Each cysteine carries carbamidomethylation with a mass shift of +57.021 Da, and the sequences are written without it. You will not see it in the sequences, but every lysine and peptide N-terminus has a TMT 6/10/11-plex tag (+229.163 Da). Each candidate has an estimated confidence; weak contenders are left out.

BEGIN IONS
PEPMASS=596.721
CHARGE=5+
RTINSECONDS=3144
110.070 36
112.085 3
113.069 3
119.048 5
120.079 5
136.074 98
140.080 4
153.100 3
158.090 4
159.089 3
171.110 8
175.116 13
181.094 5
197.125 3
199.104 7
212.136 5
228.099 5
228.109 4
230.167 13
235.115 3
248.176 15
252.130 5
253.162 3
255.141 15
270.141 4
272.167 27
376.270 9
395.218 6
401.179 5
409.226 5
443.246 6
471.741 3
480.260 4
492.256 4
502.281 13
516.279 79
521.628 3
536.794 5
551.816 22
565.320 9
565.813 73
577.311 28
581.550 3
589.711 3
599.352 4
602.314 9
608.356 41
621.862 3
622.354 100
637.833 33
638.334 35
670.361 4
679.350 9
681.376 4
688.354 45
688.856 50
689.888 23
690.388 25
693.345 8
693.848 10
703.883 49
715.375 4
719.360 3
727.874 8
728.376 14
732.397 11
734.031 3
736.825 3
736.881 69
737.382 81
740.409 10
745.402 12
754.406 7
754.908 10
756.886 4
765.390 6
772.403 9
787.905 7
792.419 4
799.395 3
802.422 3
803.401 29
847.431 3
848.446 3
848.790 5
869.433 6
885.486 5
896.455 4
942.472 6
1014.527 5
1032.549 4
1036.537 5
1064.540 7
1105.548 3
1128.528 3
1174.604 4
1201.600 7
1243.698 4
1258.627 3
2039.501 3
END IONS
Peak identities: {"175.12": "y1", "272.17": "y2", "409.23": "y3", "480.26": "y4", "577.31": "y5", "803.40": "y7", "536.79": "y9 2+", "602.31": "y10 2+", "637.83": "y11 2+", "688.35": "y12 2+", "736.88": "y13 2+", "395.22": "b5 2+", "516.28": "b7 2+", "565.81": "b8 2+", "1243.70": "b9", "622.35": "b9 2+", "703.88": "b10 2+", "754.41": "b11 2+", "158.09": "y1-NH3", "255.14": "y2-NH3", "942.47": "y8-NH3", "471.74": "y8-NH3 2+", "679.35": "y12-H2O 2+", "727.87": "y13-H2O 2+", "772.40": "b5-NH3", "885.49": "b6-NH3", "443.25": "b6-NH3 2+", "1014.53": "b7-NH3", "745.40": "b11-H2O 2+", "171.11": "internal-TP-CO", "181.09": "internal-TP-H2O", "199.10": "internal-TP", "235.12": "internal-HP", "252.13": "internal-PTA-H2O", "270.14": "internal-PTA", "401.18": "internal-PTAM", "670.36": "internal-PTAMIR", "110.07": "immonium H", "112.09": "immonium R-NH3", "136.07": "immonium Y", "230.17": "tag ion", "638.33": "y11 2+ isotope", "688.86": "y12 2+ isotope", "728.38": "y13-H2O 2+ isotope", "737.38": "y13 2+ isotope", "754.91": "b11 2+ isotope"}
Assignment: STSQRIEVLYTPTAMIRPEPAHPR
P(correct): 99%
Modifications: only the fixed ones | Molecular formula: C128[13C]4H216N37[15N]O38S | Explained intensity: 75% | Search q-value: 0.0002 | Organism: Mus musculus | Observed mass: 2978.569 Da | Residues the ladder does not order: S1-R5, I6-E7, I16-R17, P18-E19

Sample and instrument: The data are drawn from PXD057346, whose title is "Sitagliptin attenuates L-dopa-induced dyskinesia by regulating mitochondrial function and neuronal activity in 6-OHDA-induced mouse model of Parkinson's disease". The sample was prepared from Mus musculus. Sample details: run type: fraction series; material: striatum; mixed conditions: vehicle + L-dopa and sitagliptin + L-dopa; fraction: fraction 11. Digestion enzyme: trypsin. Instrument and fragmentation method: Orbitrap Exploris 240, HCD.